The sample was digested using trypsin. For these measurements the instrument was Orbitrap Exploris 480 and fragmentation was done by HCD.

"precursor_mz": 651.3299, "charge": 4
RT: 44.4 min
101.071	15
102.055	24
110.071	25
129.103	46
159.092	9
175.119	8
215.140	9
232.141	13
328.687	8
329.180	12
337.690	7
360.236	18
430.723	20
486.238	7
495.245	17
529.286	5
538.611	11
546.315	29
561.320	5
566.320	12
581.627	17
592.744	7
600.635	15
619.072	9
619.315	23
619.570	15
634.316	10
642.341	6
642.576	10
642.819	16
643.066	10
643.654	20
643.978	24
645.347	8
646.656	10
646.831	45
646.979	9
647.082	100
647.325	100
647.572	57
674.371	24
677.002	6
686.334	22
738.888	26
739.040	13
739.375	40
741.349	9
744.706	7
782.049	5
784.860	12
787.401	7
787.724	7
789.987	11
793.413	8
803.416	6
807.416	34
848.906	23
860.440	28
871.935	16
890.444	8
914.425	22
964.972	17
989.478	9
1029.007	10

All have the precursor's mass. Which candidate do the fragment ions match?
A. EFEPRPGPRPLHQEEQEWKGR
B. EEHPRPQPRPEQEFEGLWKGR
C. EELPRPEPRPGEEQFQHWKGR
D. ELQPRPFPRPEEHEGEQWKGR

Candidate D. b and y ions matched to peaks: 8 for A, 7 for B, 7 for C and 25 for D.

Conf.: 99%
Assignments:
  101.071 imm. Q
  102.055 a1
  110.071 imm. H
  159.092 imm. W
  175.119 y1
  215.140 a2
  232.141 y2
  329.180 y5-NH3++
  337.690 y5++
  360.236 y3
  430.723 y7++
  486.238 y8-H2O++
  495.245 y8++
  529.286 y4-NH3
  538.611 b13+++
  546.315 y4
  561.320 b9++
  581.627 b14+++
  600.635 b15+++
  619.072 y20++++
  643.654 b16+++
  646.831 precursor-H2O++++
  647.082 precursor-NH3++++
  674.371 y5
  686.334 b17+++
  738.888 b12++
  741.349 y12++
  744.706 y18+++
  787.401 y19+++
  803.416 y6
  807.416 b13++
  860.440 y7
  871.935 b14++
  964.972 b16++
  989.478 y8
  1029.007 b17++